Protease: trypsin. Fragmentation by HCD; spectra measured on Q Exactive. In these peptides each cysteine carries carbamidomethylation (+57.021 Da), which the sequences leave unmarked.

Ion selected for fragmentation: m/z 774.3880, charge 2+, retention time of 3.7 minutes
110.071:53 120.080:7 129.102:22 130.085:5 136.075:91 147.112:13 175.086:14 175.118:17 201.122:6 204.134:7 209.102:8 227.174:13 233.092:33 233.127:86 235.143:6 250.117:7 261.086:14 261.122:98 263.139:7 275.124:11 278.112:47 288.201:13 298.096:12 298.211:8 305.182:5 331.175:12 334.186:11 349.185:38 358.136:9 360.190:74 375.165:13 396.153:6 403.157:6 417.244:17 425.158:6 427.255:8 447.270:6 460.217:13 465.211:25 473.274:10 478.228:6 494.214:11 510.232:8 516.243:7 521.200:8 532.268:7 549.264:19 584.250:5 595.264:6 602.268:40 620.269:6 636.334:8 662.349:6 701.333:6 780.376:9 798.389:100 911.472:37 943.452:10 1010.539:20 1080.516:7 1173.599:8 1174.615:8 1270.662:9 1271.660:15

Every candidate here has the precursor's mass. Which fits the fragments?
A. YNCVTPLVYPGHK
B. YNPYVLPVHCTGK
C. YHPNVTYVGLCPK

B, that is, YNPYVLPVHCTGK. The matched b and y ions number 4 for A, 13 for B and 3 for C.

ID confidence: 0.99
Marked peaks:
imm. H 110.071
y1-H2O+ 129.102
y1-NH3+ 130.085
imm. Y 136.075
y1+ 147.112
y2+ 204.134
internal-PY-CO 233.127
internal-YV-CO 235.143
a2+ 250.117
b2-NH3+ 261.086
internal-PY 261.122
internal-YV 263.139
b2+ 278.112
internal-HC 298.096
y3+ 305.182
internal-PVH 334.186
b3-NH3+ 358.136
internal-PYV 360.190
b3+ 375.165
internal-LPVH 447.270
y4+ 465.211
internal-PYVL 473.274
internal-PVHC 494.214
b4-NH3+ 521.200
internal-PVHCT 595.264
y5+ 602.268
b5-NH3+ 620.269
y6+ 701.333
y7-H2O+ 780.376
y7+ 798.389
y8+ 911.472
y9+ 1010.539
y10+ 1173.599
y11+ 1270.662